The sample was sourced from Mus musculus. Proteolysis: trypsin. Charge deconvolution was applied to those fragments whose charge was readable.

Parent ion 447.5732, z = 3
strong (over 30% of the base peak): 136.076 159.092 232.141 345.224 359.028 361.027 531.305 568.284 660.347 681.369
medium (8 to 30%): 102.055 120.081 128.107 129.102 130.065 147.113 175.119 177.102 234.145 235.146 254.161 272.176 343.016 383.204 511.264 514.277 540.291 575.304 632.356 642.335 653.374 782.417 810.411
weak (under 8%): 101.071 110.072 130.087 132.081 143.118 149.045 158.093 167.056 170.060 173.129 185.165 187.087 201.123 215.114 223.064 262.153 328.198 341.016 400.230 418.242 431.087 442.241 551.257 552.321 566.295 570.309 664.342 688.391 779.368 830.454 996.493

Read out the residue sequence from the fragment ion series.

Since the precursor at m/z 447.5732 has charge 3+, its neutral mass is 1339.698 Da.

y-ion series, C-terminus onward, starting at 19.018 (water plus a proton):
y1 175.119: +156.101 = R
y2 232.141: +57.022 = G
y3 345.224: +113.083 = L/I
y4 531.305: +186.081 = W
y5 660.347: +129.042 = E
y7 830.454: +170.107 = possibly A + V, or G + L/I (order not shown)
Step from the last y ion to MH+: 510.25 = an unread stretch

b series, read from the N-terminus, starting from a proton (1.007):
b2 254.161: +253.154 = possibly P + R (order not shown)
b3 383.204: +129.043 = E
b4 511.264: +128.060 = Q
b5 568.284: +57.020 = G
b6 681.369: +113.085 = L/I
b7 810.411: +129.042 = E
b8 996.493: +186.082 = W
Gap from the last b ion to MH+ - H2O: 326.20 = an unread stretch

These singly charged ions give only part of the sequence: <gap 253.154>EQGLEWLGR. L is written for L/I.

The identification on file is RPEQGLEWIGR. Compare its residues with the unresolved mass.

253.154 = RP (calculated 253.154)
Peptide mass: 1339.700 Da (calculated).

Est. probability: 99%
Peak identities:
  101.071 immonium Q
  102.055 immonium E
  158.093 y1-NH3
  159.092 immonium W
  175.119 y1
  215.114 y2-NH3
  232.141 y2
  254.161 b2
  328.198 y3-NH3
  345.224 y3
  383.204 b3
  511.264 b4
  514.277 y4-NH3
  531.305 y4
  540.291 a5
  551.257 b5-NH3
  568.284 b5
  642.335 y5-H2O
  653.374 a6
  660.347 y5
  664.342 b6-NH3
  681.369 b6
  782.417 a7
  810.411 b7
  830.454 y7
  996.493 b8